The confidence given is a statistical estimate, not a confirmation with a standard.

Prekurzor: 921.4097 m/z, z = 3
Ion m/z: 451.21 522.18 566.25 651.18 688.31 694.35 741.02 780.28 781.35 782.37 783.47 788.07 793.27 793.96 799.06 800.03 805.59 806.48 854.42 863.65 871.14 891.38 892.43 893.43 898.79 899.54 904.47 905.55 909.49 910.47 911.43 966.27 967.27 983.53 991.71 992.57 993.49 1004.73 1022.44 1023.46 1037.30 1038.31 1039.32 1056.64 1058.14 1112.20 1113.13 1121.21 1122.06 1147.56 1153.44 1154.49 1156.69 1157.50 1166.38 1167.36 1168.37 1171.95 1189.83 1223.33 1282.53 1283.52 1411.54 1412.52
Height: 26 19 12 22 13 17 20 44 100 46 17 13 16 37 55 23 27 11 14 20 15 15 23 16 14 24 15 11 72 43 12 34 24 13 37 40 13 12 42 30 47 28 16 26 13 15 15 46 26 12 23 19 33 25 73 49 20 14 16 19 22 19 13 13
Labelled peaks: 451.21: y3, 566.25: y4, 694.35: y5, 781.35: y6, 909.49: y7, 1022.44: y8, 1153.44: y9, 1282.53: y10, 1411.54: y11, 799.06: y13^2, 898.79: y15^2, 1056.64: y17^2, 1121.21: y18^2, 522.18: b4, 651.18: b5, 780.28: b6, 966.27: b7, 1037.30: b8, 1166.38: b9, 1223.33: b10, 741.02: b12^2, 805.59: b13^2, 871.14: b14^2, 1156.69: b19^2, 891.38: y7-18, 1147.56: b19-18^2, 863.65: y14^2 or b21^3, 991.71: b16^2 or y16^2, 782.37: y6+i, 910.47: y7+i, 967.27: b7+i, 1023.46: y8+i, 1038.31: b8+i, 1154.49: y9+i, 1167.36: b9+i, 1283.52: y10+i, 1412.52: y11+i
Proposed peptide: C[Pyro-carbamidomethyl]QIHEEWAEGKEEMLQSQDYLR (prob. 0.70)
Precursor neutral mass: 2761.207 Da

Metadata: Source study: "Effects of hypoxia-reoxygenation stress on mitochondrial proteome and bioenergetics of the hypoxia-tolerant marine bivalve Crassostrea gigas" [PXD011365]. The sample was obtained from Magallana gigas. Sample details: material: gill mitochondria; extract: phosphoprotein-enriched mitochondrial proteins. The proteins had been digested by trypsin. The method of fragmentation was CID. Fragments were measured at unit resolution, so match them within 0.5 m/z.